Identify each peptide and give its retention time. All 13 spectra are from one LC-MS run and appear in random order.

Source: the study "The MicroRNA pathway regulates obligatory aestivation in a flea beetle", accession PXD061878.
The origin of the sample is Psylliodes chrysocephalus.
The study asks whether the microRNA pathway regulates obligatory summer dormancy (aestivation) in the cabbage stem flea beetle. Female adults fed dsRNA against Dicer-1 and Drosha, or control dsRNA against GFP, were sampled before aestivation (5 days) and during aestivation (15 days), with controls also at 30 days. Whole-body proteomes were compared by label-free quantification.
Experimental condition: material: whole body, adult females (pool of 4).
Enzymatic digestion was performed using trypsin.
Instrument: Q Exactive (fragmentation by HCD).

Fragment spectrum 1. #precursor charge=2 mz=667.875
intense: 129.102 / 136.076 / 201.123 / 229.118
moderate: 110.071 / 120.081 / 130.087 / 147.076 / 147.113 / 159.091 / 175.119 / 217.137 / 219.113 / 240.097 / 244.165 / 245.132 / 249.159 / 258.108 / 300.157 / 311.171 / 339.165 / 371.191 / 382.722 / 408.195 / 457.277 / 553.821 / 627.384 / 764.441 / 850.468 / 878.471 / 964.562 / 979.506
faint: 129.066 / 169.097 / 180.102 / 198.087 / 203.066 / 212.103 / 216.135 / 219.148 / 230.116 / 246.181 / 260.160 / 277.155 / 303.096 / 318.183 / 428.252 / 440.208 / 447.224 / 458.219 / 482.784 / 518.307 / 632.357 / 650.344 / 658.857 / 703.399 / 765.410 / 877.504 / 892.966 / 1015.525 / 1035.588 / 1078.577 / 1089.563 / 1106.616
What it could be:
  DLAASIHGLPNVK (almost certain)
Labelled peaks: y1+ = 147.113 | y2+ = 246.181 | y4+ = 457.277 | y6+ = 627.384 | y7+ = 764.441 | y7++ = 382.722 | y9+ = 964.562 | y9++ = 482.784 | y10+ = 1035.588 | y10++ = 518.307 | y11+ = 1106.616 | y11++ = 553.821 | b2+ = 229.118 | b3+ = 300.157 | b4+ = 371.191 | b5+ = 458.219 | b9+ = 878.471 | b11+ = 1089.563 | y1-H2O+ = 129.102 | y1-NH3+ = 130.087 | b5-H2O+ = 440.208 | a2+ = 201.123 | p-H2O++ = 658.857 | internal PN = 212.103 | internal AAS = 230.116 | internal PNV = 311.171 | immonium H = 110.071
Retention time: 39.4 min

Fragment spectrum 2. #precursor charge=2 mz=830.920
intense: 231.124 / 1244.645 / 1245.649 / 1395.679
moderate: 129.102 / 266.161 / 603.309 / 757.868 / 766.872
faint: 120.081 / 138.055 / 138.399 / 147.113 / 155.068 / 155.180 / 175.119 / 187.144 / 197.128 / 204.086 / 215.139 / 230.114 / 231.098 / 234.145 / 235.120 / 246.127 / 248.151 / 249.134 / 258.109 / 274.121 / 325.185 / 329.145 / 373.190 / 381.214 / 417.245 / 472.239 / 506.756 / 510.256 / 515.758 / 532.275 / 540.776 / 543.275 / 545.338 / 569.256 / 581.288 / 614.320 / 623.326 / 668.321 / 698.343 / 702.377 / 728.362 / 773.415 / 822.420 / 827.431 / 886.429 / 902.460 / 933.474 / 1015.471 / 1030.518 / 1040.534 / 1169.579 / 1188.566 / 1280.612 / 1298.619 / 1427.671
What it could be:
  KHPEENVVFAEFSK (almost certain)
Labelled peaks: y1+ = 147.113 | y2+ = 234.145 | y3+ = 381.214 | y4+ = 510.256 | y5+ = 581.288 | y6+ = 728.362 | y7+ = 827.431 | y9+ = 1040.534 | y10+ = 1169.579 | y11+ = 1298.619 | y12+ = 1395.679 | y12++ = 698.343 | y13++ = 766.872 | b2+ = 266.161 | b8+ = 933.474 | b9++ = 540.776 | b11+ = 1280.612 | b13++ = 757.868 | y1-H2O+ = 129.102 | b2-H2O+ = 248.151 | b2-NH3+ = 249.134 | internal PEENV = 569.256 | internal PEENVV = 668.321 | immonium F = 120.081
Retention time: 29.6 min

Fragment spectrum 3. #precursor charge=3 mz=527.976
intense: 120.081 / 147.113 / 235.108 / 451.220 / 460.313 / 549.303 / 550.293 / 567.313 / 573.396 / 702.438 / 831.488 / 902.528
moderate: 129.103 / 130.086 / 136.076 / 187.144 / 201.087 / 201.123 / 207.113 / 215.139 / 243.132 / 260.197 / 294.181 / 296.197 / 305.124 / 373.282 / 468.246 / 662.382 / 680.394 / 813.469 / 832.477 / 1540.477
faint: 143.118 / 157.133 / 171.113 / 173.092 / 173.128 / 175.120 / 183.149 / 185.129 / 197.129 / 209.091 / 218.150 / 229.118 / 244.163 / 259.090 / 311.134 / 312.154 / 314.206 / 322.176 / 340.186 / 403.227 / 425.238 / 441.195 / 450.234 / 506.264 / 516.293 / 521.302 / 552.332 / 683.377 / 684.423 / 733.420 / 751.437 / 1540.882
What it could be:
  QPIEVLAEEISLLK (almost certain)
Labelled peaks: y1+ = 147.113 | y2+ = 260.197 | y3+ = 373.282 | y3++ = 187.144 | y4+ = 460.313 | y5+ = 573.396 | y6+ = 702.438 | y7+ = 831.488 | y8+ = 902.528 | b4+ = 468.246 | b5+ = 567.313 | b6+ = 680.394 | b7+ = 751.437 | y1-H2O+ = 129.103 | y1-NH3+ = 130.086 | y6-H2O+ = 684.423 | y7-H2O+ = 813.469 | b2-NH3+ = 209.091 | b3-NH3+ = 322.176 | b4-H2O+ = 450.234 | b4-NH3+ = 451.220 | b5-H2O+ = 549.303 | b5-NH3+ = 550.293 | b6-H2O+ = 662.382 | b7-H2O+ = 733.420 | internal LA-CO = 157.133 | internal AE-CO = 173.092 | internal IS-CO = 173.128 | internal LA = 185.129 | internal AE = 201.087 | internal IS = 201.123 | internal IE-CO = 215.139 | internal EV = 229.118 | internal IE = 243.132 | internal EE = 259.090 | internal ISL-H2O = 296.197 | internal ISL = 314.206 | internal PIE = 340.186
Retention time: 78.4 min

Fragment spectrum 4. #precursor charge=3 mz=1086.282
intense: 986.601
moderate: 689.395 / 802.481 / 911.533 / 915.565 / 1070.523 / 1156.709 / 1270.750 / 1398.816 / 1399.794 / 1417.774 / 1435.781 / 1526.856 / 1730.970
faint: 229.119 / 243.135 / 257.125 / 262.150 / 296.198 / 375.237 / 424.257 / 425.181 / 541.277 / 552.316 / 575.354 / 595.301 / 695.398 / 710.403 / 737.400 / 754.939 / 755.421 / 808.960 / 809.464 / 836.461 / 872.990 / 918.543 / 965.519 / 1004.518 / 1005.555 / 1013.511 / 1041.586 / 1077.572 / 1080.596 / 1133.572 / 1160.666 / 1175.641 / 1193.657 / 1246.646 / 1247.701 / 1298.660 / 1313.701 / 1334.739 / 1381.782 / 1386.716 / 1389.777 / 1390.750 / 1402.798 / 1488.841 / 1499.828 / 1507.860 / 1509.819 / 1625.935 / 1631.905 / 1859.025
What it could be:
  EIPIGSLVTHLSSTPVVQQNAVALINSLLSR (almost certain)
Labelled peaks: y2+ = 262.150 | y3+ = 375.237 | y5+ = 575.354 | y6+ = 689.395 | y7+ = 802.481 | y8+ = 915.565 | y9+ = 986.601 | y11+ = 1156.709 | y12+ = 1270.750 | y13+ = 1398.816 | y14+ = 1526.856 | y15+ = 1625.935 | y17++ = 911.533 | y27++ = 1402.798 | y29++ = 1507.860 | b2+ = 243.135 | b7+ = 710.403 | b11+ = 1160.666 | b12+ = 1247.701 | b13+ = 1334.739 | b14+ = 1435.781 | b16+ = 1631.905 | b17+ = 1730.970 | b18+ = 1859.025 | y13-NH3+ = 1381.782 | y14-NH3+ = 1509.819 | y14-H2O++ = 754.939 | y14-NH3++ = 755.421 | b14-H2O+ = 1417.774 | b21-H2O++ = 1077.572 | p-NH3+++ = 1080.596 | internal QQ = 257.125 | internal PVV = 296.198 | internal PVVQ = 424.257 | internal PVVQQ = 552.316
Retention time: 88.6 min

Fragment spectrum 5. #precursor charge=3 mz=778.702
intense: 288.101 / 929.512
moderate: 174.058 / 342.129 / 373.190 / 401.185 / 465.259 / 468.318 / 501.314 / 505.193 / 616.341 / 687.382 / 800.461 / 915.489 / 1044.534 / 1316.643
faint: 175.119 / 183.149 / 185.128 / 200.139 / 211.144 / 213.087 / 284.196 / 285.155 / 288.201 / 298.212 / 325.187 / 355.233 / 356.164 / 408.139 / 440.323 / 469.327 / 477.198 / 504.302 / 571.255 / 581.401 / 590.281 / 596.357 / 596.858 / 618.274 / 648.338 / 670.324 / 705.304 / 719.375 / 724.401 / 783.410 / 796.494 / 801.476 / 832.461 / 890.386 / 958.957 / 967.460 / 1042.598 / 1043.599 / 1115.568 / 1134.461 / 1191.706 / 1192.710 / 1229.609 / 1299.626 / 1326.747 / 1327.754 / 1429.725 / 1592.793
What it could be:
  [+42.0106]-MNIPDEYISNAEDLADNVIR (almost certain)
Labelled peaks: y1+ = 175.119 | y2+ = 288.201 | y4+ = 501.314 | y5+ = 616.341 | y6+ = 687.382 | y7+ = 800.461 | y8+ = 915.489 | y9+ = 1044.534 | y10+ = 1115.568 | y11+ = 1229.609 | y12+ = 1316.643 | y13+ = 1429.725 | y14+ = 1592.793 | y17++ = 967.460 | b1+ = 174.058 | b2+ = 288.101 | b3+ = 401.185 | y12-NH3+ = 1299.626 | a3+ = 373.190 | internal IP-CO = 183.149 | internal LA = 185.128 | internal IP = 211.144 | internal PD = 213.087 | internal NIP = 325.187 | internal PDE = 342.129 | internal DEY = 408.139 | internal PDEY = 505.193 | internal PDEYI = 618.274 | internal PDEYIS = 705.304
Retention time: 90.8 min

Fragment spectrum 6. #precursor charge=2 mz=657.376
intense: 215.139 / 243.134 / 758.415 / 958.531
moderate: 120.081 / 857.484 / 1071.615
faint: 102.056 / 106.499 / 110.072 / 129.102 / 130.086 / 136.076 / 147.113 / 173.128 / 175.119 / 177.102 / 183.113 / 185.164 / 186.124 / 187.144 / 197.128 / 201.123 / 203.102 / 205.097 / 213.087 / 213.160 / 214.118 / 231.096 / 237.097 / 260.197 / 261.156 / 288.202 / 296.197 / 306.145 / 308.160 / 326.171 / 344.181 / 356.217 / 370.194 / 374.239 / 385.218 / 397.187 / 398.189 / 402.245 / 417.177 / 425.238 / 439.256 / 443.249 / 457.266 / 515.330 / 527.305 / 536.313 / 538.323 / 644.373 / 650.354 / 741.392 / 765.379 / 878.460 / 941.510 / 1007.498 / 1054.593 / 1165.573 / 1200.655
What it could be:
  LEITVNELNIR (almost certain)
Labelled peaks: y1+ = 175.119 | y2+ = 288.202 | y3+ = 402.245 | y4+ = 515.330 | y5+ = 644.373 | y6+ = 758.415 | y7+ = 857.484 | y8+ = 958.531 | y9+ = 1071.615 | y9++ = 536.313 | y10+ = 1200.655 | b2+ = 243.134 | b3+ = 356.217 | b4+ = 457.266 | y3-NH3+ = 385.218 | y6-NH3+ = 741.392 | y8-NH3+ = 941.510 | y9-NH3+ = 1054.593 | y9-H2O++ = 527.305 | b4-H2O+ = 439.256 | b5-H2O+ = 538.323 | a2+ = 215.139 | internal TV-CO = 173.128 | internal TV-H2O = 183.113 | internal VN-CO = 186.124 | internal TV = 201.123 | internal VN = 214.118 | internal EIT-H2O = 326.171 | internal EIT = 344.181 | internal EITV = 443.249 | immonium E = 102.056
Further peaks fit a co-eluting peptide: FGTELDFEINK, charge 2, m/z 656.83; its peaks: y1+ = 147.113 | b2+ = 205.097 | y2+ = 261.156 | b3+ = 306.145 | y3+ = 374.239 | y5+ = 650.354 | y6+ = 765.379 | y7+ = 878.460 | y8+ = 1007.498 | y10+ = 1165.573
Retention time: 53.1 min

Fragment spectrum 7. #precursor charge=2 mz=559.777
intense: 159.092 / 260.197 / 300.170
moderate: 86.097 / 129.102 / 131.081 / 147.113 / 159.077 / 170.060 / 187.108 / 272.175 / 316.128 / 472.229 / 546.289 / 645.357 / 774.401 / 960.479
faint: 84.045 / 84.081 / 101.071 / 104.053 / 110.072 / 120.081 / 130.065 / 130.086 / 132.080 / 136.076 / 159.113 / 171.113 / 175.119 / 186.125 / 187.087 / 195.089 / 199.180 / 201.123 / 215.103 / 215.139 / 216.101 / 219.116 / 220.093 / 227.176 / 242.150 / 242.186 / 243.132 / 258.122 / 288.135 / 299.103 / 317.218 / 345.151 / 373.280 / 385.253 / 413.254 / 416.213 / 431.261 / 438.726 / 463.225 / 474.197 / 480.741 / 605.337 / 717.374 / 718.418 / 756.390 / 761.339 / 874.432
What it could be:
  SAWEVDNGIK (almost certain)
Labelled peaks: y1+ = 147.113 | y2+ = 260.197 | y3+ = 317.218 | y4+ = 431.261 | y5+ = 546.289 | y6+ = 645.357 | y7+ = 774.401 | y8+ = 960.479 | y8++ = 480.741 | b2+ = 159.077 | b4+ = 474.197 | y1-H2O+ = 129.102 | y1-NH3+ = 130.086 | y2-H2O+ = 242.186 | y4-H2O+ = 413.254 | y7-H2O+ = 756.390 | y8-NH3++ = 472.229 | a2+ = 131.081 | internal GI = 171.113 | internal VD-CO = 187.108 | internal VD = 215.103 | internal AW = 258.122 | internal WE-CO = 288.135 | internal WE = 316.128 | immonium E-H2O = 84.045 | immonium K-NH3 = 84.081 | immonium L/I = 86.097 | immonium W = 159.092
Retention time: 29.4 min

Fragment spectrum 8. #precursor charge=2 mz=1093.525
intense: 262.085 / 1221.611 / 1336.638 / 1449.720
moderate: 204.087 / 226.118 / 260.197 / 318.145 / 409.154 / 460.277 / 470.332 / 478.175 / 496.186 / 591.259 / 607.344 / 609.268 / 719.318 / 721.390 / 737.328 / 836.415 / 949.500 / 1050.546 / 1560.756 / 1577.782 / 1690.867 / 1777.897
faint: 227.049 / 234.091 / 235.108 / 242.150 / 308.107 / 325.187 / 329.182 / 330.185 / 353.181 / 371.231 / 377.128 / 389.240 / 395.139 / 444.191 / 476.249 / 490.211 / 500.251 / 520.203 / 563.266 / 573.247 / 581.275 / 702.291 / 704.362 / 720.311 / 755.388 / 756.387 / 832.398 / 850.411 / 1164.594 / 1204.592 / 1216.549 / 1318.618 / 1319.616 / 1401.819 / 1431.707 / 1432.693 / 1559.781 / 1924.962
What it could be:
  TC[+57.0215]FSLQIDGNTLDNFAELK (almost certain)
Labelled peaks: y2+ = 260.197 | y3+ = 389.240 | y4+ = 460.277 | y5+ = 607.344 | y6+ = 721.390 | y7+ = 836.415 | y8+ = 949.500 | y9+ = 1050.546 | y10+ = 1164.594 | y11+ = 1221.611 | y12+ = 1336.638 | y13+ = 1449.720 | y14+ = 1577.782 | y15+ = 1690.867 | y16+ = 1777.897 | y17+ = 1924.962 | b2+ = 262.085 | b3+ = 409.154 | b4+ = 496.186 | b5+ = 609.268 | b6+ = 737.328 | b7+ = 850.411 | y3-H2O+ = 371.231 | y6-NH3+ = 704.362 | y11-NH3+ = 1204.592 | y12-H2O+ = 1318.618 | y12-NH3+ = 1319.616 | y13-H2O+ = 1431.707 | y13-NH3+ = 1432.693 | y14-H2O+ = 1559.781 | y14-NH3+ = 1560.756 | b4-H2O+ = 478.175 | b5-H2O+ = 591.259 | b6-H2O+ = 719.318 | b7-H2O+ = 832.398 | a2+ = 234.091 | a5+ = 581.275 | internal FS = 235.108 | internal LQ = 242.150 | internal C[+57.0215]F = 308.107 | internal SLQ = 329.182 | internal C[+57.0215]FS-H2O = 377.128 | internal C[+57.0215]FS = 395.139 | internal FSLQ = 476.249
Retention time: 75.5 min

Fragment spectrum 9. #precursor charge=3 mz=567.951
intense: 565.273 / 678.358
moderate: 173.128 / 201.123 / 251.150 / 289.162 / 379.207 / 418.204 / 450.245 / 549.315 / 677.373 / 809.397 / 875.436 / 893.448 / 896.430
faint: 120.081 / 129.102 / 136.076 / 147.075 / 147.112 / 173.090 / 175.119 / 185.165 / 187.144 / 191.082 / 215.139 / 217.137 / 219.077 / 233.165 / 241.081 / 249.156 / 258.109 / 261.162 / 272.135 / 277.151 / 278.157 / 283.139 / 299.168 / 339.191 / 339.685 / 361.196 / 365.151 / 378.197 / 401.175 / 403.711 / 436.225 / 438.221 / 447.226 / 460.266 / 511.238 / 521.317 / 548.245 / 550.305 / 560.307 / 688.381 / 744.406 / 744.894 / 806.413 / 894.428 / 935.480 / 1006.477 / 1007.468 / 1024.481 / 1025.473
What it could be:
  IHQAVQESMIFENR (almost certain)
Labelled peaks: y1+ = 175.119 | y2+ = 289.162 | y3+ = 418.204 | y4+ = 565.273 | y4++ = 283.139 | y5+ = 678.358 | y5++ = 339.685 | y6+ = 809.397 | y7+ = 896.430 | y8+ = 1025.473 | b2+ = 251.150 | b3+ = 379.207 | b4+ = 450.245 | b5+ = 549.315 | b6+ = 677.373 | b6++ = 339.191 | b7+ = 806.413 | b7++ = 403.711 | b8+ = 893.448 | b8++ = 447.226 | b9+ = 1024.481 | y2-NH3+ = 272.135 | y3-NH3+ = 401.175 | y4-NH3+ = 548.245 | b3-H2O+ = 361.196 | b8-H2O+ = 875.436 | b8-H2O++ = 438.221 | b9-H2O+ = 1006.477 | b9-NH3+ = 1007.468 | a5+ = 521.317 | internal IF-CO = 233.165 | internal QE = 258.109 | internal IF = 261.162 | immonium F = 120.081
Retention time: 30.1 min

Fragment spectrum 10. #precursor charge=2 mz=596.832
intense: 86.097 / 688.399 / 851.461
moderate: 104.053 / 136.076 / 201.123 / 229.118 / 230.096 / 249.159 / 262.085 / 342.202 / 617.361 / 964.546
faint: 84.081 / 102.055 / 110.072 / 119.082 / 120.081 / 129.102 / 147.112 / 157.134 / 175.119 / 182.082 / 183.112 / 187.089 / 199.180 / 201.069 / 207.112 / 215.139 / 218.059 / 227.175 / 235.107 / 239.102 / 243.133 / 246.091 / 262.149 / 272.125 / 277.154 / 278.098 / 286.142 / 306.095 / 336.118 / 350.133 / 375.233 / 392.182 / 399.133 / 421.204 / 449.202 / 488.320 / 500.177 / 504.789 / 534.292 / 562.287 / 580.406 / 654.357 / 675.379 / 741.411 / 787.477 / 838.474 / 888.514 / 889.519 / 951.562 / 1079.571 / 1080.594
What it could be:
  LDLYAELLSR (almost certain)
Labelled peaks: y1+ = 175.119 | y2+ = 262.149 | y3+ = 375.233 | y4+ = 488.320 | y5+ = 617.361 | y6+ = 688.399 | y7+ = 851.461 | y8+ = 964.546 | y9+ = 1079.571 | b2+ = 229.118 | b3+ = 342.202 | a2+ = 201.123 | internal LL-CO = 199.180 | internal YA-CO = 207.112 | internal EL-CO = 215.139 | internal LL = 227.175 | internal YA = 235.107 | internal EL = 243.133 | internal LY-CO = 249.159 | internal LY = 277.154 | internal DLY = 392.182 | immonium L/I = 86.097 | immonium E = 102.055 | immonium Y = 136.076
Retention time: 65.6 min

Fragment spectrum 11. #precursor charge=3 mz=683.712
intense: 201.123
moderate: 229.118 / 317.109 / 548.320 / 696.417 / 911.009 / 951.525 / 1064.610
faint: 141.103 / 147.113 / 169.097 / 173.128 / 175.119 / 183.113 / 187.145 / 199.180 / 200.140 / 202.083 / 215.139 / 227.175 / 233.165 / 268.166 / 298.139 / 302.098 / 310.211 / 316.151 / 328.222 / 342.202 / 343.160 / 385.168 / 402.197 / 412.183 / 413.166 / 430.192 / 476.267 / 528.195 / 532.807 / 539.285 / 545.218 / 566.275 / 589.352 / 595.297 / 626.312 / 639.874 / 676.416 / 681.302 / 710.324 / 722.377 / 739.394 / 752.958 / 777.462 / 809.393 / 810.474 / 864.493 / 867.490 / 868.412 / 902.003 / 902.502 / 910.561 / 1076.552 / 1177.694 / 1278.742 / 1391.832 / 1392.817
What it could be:
  DLSNDILTLLSSTKPYIR (almost certain)
Labelled peaks: y1+ = 175.119 | y4+ = 548.320 | y5+ = 676.416 | y6+ = 777.462 | y7+ = 864.493 | y8+ = 951.525 | y8++ = 476.267 | y9+ = 1064.610 | y9++ = 532.807 | y10+ = 1177.694 | y10++ = 589.352 | y11+ = 1278.742 | y11++ = 639.874 | y12+ = 1391.832 | y12++ = 696.417 | y13++ = 752.958 | y14++ = 810.474 | y15++ = 867.490 | y16++ = 911.009 | b2+ = 229.118 | b3+ = 316.151 | b4+ = 430.192 | b5+ = 545.218 | y16-H2O++ = 902.003 | y16-NH3++ = 902.502 | b3-H2O+ = 298.139 | b4-H2O+ = 412.183 | b4-NH3+ = 413.166 | b5-NH3+ = 528.195 | a2+ = 201.123 | a4+ = 402.197 | internal LT-CO = 187.145 | internal IL-CO = 199.180 | internal SN = 202.083 | internal LT = 215.139 | internal IL = 227.175 | internal ILT-H2O = 310.211 | internal SND = 317.109 | internal ILT = 328.222 | internal DIL = 342.202 | internal NDI = 343.160
Retention time: 83.9 min

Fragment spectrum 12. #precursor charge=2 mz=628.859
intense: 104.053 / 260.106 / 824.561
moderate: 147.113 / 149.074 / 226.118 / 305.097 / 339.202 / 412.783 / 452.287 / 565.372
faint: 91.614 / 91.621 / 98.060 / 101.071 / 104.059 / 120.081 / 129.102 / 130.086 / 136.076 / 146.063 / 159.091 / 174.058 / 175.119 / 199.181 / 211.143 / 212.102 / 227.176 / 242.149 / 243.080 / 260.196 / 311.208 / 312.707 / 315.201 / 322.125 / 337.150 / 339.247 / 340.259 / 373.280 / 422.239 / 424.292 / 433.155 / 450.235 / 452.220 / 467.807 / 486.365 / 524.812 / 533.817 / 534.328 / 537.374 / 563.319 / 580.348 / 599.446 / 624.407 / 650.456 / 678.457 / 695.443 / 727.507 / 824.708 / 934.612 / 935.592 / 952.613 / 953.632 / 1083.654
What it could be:
  [+42.0106]-MMQPQILLLK (almost certain)
Labelled peaks: y1+ = 147.113 | y2+ = 260.196 | y3+ = 373.280 | y4+ = 486.365 | y5+ = 599.446 | y6+ = 727.507 | y7+ = 824.561 | y7++ = 412.783 | y8+ = 952.613 | y9+ = 1083.654 | b1+ = 174.058 | b2+ = 305.097 | b3+ = 433.155 | y1-H2O+ = 129.102 | y1-NH3+ = 130.086 | y8-NH3+ = 935.592 | y9-NH3++ = 533.817 | a1+ = 146.063 | internal IL-CO = 199.181 | internal QP = 226.118 | internal IL = 227.176 | internal QI = 242.149 | internal MQ = 260.106 | internal PQI = 339.202 | internal ILL = 340.259 | internal PQIL = 452.287 | internal PQILL = 565.372 | internal PQILLL = 678.457 | immonium Q = 101.071 | immonium M = 104.053
Retention time: 83.8 min

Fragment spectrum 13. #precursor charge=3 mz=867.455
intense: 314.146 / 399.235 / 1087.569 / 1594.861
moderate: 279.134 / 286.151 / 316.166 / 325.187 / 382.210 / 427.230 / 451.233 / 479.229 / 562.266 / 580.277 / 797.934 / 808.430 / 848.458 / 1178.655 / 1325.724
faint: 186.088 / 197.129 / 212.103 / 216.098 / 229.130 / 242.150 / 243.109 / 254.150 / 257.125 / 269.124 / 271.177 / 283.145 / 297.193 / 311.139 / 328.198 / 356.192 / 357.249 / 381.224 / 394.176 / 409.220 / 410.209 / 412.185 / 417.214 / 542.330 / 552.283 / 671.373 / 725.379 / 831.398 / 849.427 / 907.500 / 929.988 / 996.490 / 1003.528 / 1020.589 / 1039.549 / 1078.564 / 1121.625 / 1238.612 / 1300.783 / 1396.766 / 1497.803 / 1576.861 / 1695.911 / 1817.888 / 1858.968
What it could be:
  AGGAGIPAFYTPTAFGTLVHEGGAPIK (almost certain)
Labelled peaks: y3+ = 357.249 | y6+ = 542.330 | y7+ = 671.373 | y8+ = 808.430 | y9+ = 907.500 | y10+ = 1020.589 | y11+ = 1121.625 | y12+ = 1178.655 | y13+ = 1325.724 | y14+ = 1396.766 | y15+ = 1497.803 | y16+ = 1594.861 | y16++ = 797.934 | y17+ = 1695.911 | y17++ = 848.458 | y18+ = 1858.968 | y18++ = 929.988 | y19++ = 1003.528 | y21++ = 1087.569 | b3+ = 186.088 | b4+ = 257.125 | b5+ = 314.146 | b6+ = 427.230 | y16-H2O+ = 1576.861 | y21-H2O++ = 1078.564 | b6-H2O+ = 409.220 | a4+ = 229.130 | a5+ = 286.151 | a6+ = 399.235 | internal AGI = 242.150 | internal GGAG = 243.109 | internal FY-CO = 283.145 | internal FY = 311.139 | internal PAF = 316.166 | internal FYT-H2O = 394.176 | internal FYT = 412.185 | internal PTAF = 417.214 | internal PAFY = 479.229 | internal PAFYT = 580.277
Retention time: 66.9 min